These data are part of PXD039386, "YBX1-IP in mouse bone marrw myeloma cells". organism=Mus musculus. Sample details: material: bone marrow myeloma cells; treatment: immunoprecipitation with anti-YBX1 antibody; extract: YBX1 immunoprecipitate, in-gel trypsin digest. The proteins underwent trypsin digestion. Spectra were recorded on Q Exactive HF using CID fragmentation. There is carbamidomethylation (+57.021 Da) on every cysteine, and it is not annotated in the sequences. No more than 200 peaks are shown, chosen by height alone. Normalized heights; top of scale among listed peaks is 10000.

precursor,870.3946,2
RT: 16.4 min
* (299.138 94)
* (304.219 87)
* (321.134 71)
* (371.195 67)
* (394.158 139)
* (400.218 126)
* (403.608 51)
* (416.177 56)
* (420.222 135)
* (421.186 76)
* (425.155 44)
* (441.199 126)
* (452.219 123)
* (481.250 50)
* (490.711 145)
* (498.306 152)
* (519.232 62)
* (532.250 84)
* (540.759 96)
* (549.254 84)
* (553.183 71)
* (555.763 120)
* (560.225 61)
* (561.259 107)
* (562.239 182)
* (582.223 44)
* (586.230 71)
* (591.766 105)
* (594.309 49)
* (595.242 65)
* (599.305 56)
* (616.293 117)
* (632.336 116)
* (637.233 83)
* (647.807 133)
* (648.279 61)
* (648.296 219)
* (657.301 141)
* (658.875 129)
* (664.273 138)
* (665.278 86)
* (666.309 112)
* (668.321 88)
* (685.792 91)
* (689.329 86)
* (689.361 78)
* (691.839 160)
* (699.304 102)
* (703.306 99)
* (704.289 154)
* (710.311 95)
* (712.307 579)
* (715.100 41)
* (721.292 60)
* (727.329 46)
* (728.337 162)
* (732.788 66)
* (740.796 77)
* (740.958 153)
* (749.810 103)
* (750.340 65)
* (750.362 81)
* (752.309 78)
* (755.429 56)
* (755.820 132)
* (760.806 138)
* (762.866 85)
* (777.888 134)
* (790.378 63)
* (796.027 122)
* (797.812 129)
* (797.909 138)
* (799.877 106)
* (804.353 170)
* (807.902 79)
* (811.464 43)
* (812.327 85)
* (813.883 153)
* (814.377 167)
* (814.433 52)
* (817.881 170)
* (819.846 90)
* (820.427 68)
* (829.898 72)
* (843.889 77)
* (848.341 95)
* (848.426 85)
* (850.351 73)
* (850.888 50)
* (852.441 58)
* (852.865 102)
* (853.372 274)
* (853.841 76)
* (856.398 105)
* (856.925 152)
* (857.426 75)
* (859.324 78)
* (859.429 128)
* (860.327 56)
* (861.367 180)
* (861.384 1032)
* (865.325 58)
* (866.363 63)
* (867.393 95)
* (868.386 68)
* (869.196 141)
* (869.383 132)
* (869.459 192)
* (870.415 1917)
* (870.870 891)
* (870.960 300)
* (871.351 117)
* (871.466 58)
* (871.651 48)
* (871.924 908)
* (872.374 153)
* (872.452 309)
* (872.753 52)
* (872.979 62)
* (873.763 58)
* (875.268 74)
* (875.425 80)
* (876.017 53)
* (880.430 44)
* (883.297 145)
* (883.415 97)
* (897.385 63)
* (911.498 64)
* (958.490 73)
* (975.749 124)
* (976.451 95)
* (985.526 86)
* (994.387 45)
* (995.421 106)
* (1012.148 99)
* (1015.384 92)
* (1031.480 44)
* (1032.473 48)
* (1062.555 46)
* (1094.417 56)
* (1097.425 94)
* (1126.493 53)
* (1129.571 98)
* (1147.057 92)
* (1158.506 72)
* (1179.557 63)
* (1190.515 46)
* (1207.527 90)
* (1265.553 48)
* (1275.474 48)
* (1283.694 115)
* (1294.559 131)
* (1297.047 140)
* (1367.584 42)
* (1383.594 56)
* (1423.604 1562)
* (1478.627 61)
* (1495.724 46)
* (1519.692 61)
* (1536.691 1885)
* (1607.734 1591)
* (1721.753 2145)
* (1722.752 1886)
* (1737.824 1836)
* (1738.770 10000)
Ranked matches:
#1 HAEQERDELADEIAN: 70%
Precursor neutral mass: 1738.775 Da
Fragment assignments: y5 = 561.259, b5 = 595.242, b7 = 866.363, b8 = 995.421, b10 = 1179.557, b11 = 1294.559, b12 = 1423.604, b12^2 = 712.307, b13 = 1536.691, b14 = 1607.734, b14^2 = 804.353, y7-17 = 728.337, y8-18 = 856.398, b12-18^2 = 703.306, b13-17 = 1519.692, p-18^2 = 861.384